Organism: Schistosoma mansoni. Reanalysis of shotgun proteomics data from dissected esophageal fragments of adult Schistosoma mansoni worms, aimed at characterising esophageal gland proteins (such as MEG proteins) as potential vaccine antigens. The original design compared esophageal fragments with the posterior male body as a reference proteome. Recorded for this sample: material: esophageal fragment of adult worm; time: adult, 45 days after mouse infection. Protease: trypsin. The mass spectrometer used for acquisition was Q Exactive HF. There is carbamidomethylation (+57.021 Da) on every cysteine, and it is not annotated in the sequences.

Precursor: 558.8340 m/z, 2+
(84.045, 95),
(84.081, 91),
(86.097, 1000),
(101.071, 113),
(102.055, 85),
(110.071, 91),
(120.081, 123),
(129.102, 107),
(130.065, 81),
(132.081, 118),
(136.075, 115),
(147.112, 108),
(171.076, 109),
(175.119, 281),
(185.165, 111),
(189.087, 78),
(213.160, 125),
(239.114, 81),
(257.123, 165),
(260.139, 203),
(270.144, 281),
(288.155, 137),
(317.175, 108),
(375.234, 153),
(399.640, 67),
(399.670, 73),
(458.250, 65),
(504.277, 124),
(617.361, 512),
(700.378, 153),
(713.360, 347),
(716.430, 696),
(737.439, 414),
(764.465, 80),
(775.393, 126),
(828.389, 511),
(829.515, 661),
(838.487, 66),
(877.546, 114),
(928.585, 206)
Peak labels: {"175.119": "y1", "375.234": "y3", "504.277": "y4", "617.361": "y5", "716.430": "y6", "829.515": "y7", "928.585": "y8", "189.087": "b2", "288.155": "b3", "171.076": "b2-H2O", "270.144": "b3-H2O", "185.165": "int. VL-CO", "213.160": "int. VL", "84.045": "immonium E-H2O", "86.097": "immonium L/I", "102.055": "immonium E"}
Potential peptides:
1. STVLVLESLR (0.99)
Elemental formula: C49H89N13O16
Calculated monoisotopic mass: 1115.6550 Da
Mass error: -1.4 ppm
Order not fixed by the main ion series: S1-T2, S8-L9